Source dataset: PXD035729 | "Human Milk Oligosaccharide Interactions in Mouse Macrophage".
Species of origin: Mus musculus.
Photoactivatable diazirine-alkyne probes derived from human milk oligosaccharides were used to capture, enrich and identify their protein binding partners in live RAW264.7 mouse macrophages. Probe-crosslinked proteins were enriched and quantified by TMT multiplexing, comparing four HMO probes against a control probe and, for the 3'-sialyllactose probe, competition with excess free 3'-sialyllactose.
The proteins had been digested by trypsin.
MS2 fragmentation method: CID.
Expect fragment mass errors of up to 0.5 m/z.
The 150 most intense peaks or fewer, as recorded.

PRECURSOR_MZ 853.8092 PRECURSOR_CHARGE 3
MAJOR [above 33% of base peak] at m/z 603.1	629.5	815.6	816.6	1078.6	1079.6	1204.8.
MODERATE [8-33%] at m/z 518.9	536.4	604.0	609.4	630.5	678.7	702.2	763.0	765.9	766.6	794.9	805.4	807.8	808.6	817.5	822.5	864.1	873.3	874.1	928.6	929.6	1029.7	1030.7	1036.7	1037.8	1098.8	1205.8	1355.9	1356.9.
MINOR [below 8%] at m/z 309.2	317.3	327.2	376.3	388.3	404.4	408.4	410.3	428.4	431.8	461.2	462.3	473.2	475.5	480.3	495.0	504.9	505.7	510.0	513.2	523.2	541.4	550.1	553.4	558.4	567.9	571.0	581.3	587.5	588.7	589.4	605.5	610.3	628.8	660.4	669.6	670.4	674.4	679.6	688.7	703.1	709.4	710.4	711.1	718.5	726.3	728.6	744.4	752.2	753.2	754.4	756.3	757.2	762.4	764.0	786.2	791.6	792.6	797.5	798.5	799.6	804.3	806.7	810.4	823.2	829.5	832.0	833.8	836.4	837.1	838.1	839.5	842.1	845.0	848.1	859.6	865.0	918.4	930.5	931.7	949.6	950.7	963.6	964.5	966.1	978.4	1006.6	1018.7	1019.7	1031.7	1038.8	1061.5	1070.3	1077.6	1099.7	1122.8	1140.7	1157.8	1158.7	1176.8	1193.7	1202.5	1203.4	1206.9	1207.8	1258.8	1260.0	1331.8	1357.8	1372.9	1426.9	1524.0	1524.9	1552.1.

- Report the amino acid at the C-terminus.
  Arginine (R).

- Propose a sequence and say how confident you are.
  (tmt)-K(tmt)STSSSPAPTQTLPNSITQR, firm

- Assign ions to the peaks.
  y7+: 815.6
b17++: 1078.6
b8++: 603.1
b8+: 1204.8
b12-H2O++: 807.8
b8+ 13C: 1205.8
b13++: 873.3
b6+: 1036.7
y9+: 1029.7
y12+ 13C: 1356.9
y12+: 1355.9
y12++: 678.7
b6++: 518.9
b10++: 702.2
y8+: 928.6
b11++: 765.9
b6+ 13C: 1037.8
b13-H2O++: 864.1
y9+ 13C: 1030.7
y3+: 404.4
y10+: 1157.8
b6-H2O+: 1018.7
y11+: 1258.8
b5+: 949.6
y13+: 1426.9
b5-H2O+: 931.7
b1+: 587.5
y6+: 718.5
b5+ 13C: 950.7
y11+ 13C: 1260.0

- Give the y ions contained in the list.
  y3, y6, y7, y8, y9, y10, y11, y12 and y13.